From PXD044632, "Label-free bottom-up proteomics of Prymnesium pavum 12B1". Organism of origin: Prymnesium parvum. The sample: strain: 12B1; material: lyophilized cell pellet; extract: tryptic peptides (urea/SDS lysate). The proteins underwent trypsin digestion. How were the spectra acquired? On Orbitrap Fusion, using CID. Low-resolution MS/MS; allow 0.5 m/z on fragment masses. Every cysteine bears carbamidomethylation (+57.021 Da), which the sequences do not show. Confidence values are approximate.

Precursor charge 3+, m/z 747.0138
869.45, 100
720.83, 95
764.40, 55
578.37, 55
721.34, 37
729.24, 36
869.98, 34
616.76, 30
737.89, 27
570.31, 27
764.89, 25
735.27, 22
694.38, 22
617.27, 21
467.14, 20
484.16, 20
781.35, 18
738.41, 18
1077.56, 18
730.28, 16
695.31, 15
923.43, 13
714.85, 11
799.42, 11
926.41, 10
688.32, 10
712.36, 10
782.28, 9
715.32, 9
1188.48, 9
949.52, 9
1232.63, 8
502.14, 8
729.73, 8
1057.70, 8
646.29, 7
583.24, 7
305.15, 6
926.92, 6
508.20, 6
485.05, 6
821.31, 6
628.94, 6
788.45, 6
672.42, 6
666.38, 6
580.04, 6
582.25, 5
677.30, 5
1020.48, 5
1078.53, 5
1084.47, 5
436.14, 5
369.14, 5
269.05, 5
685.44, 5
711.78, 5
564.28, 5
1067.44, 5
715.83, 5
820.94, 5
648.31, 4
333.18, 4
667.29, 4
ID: ESGNNPISPSTPPEHASAYQR
Chance of being right: 99%
PTMs: none | Calculated mass: 2238.0301 Da | Mass error: -4.7 ppm | Matched intensity: 45% | Cleavages seen: 8 of 20 | Source protein: Uncharacterized protein (AB1Y20_007492, A0AB34IVK8) | Protein positions: 852-872 | Organism: Prymnesium parvum | Order not fixed by the main ion series: E1-N4, P12-R21
Assignments:
869.45, 100 = y16^2
720.83, 95 = y13^2
764.40, 55 = y14^2
578.37, 55 = y10^2
721.34, 37 = n/a
729.24, 36 = n/a
869.98, 34 = n/a
616.76, 30 = n/a
737.89, 27 = n/a
570.31, 27 = n/a
764.89, 25 = n/a
735.27, 22 = n/a
694.38, 22 = b7-H2O
617.27, 21 = n/a
467.14, 20 = n/a
484.16, 20 = b5-H2O
781.35, 18 = b8-H2O
738.41, 18 = n/a
1077.56, 18 = n/a
730.28, 16 = n/a
695.31, 15 = n/a
923.43, 13 = n/a
714.85, 11 = n/a
799.42, 11 = b8
926.41, 10 = y17^2
688.32, 10 = n/a
712.36, 10 = b7
782.28, 9 = b8-H2O+i
715.32, 9 = n/a
1188.48, 9 = n/a
949.52, 9 = n/a
1232.63, 8 = n/a
502.14, 8 = b5
729.73, 8 = n/a
1057.70, 8 = n/a
646.29, 7 = n/a
583.24, 7 = n/a
305.15, 6 = n/a
926.92, 6 = n/a
508.20, 6 = n/a
485.05, 6 = b5-H2O+i
821.31, 6 = n/a
628.94, 6 = y11^2
788.45, 6 = n/a
672.42, 6 = y12^2
666.38, 6 = n/a
580.04, 6 = n/a
582.25, 5 = n/a
677.30, 5 = y6-H2O
1020.48, 5 = n/a
1078.53, 5 = n/a
1084.47, 5 = b11
436.14, 5 = n/a
369.14, 5 = n/a
269.05, 5 = n/a
685.44, 5 = n/a
711.78, 5 = n/a
564.28, 5 = n/a
1067.44, 5 = b11-NH3
715.83, 5 = n/a
820.94, 5 = y15^2
648.31, 4 = n/a
333.18, 4 = n/a
667.29, 4 = n/a